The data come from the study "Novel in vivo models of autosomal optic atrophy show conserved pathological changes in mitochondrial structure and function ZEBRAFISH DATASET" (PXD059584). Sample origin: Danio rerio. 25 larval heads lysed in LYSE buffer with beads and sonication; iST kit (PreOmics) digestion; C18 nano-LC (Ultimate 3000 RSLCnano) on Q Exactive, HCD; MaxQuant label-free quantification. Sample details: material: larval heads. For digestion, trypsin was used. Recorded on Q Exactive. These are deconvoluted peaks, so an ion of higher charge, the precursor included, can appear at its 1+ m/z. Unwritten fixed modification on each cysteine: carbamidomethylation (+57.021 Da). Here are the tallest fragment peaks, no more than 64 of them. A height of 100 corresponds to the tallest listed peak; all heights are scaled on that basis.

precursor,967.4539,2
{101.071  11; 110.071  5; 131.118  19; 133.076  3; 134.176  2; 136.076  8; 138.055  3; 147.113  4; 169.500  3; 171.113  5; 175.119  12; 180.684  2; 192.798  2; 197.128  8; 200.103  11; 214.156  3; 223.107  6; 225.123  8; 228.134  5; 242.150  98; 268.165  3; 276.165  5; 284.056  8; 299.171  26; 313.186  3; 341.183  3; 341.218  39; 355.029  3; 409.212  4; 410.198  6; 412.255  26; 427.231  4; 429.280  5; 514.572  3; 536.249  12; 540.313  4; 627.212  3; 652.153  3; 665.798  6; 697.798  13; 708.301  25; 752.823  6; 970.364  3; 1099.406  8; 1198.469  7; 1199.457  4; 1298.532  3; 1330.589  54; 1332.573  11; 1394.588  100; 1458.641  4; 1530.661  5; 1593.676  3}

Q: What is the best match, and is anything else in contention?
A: IQVAQPVVEM[Oxidation]DGDEMTR
Probability: 99%

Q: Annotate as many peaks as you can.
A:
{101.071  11 [immonium Q]; 110.071  5 [?]; 131.118  19 [?]; 133.076  3 [?]; 134.176  2 [?]; 136.076  8 [?]; 138.055  3 [?]; 147.113  4 [?]; 169.500  3 [?]; 171.113  5 [int. VA]; 175.119  12 [y1]; 180.684  2 [?]; 192.798  2 [?]; 197.128  8 [int. PV]; 200.103  11 [int. AQ]; 214.156  3 [a2]; 223.107  6 [?]; 225.123  8 [b2-NH3]; 228.134  5 [int. QV]; 242.150  98 [b2]; 268.165  3 [?]; 276.165  5 [y2]; 284.056  8 [?]; 299.171  26 [int. QVA]; 313.186  3 [?]; 341.183  3 [?]; 341.218  39 [b3]; 355.029  3 [?]; 409.212  4 [?]; 410.198  6 [?]; 412.255  26 [b4]; 427.231  4 [int. QVAQ]; 429.280  5 [?]; 514.572  3 [?]; 536.249  12 [y4]; 540.313  4 [b5]; 627.212  3 [?]; 652.153  3 [?]; 665.798  6 [y12-CH4SO++]; 697.798  13 [y12++]; 708.301  25 [y6]; 752.823  6 [y13-H2O++]; 970.364  3 [y8]; 1099.406  8 [y9]; 1198.469  7 [y10]; 1199.457  4 [?]; 1298.532  3 [?]; 1330.589  54 [y12-CH4SO]; 1332.573  11 [?]; 1394.588  100 [y12]; 1458.641  4 [y13-CH4SO]; 1530.661  5 [?]; 1593.676  3 [y14]}

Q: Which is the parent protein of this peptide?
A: Isocitrate dehydrogenase [NADP] (idh2, Q7ZUP6), residues 42 to 58.

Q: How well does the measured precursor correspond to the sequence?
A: Referenced to the computed m/z of 967.4533, the error is +0.6 ppm.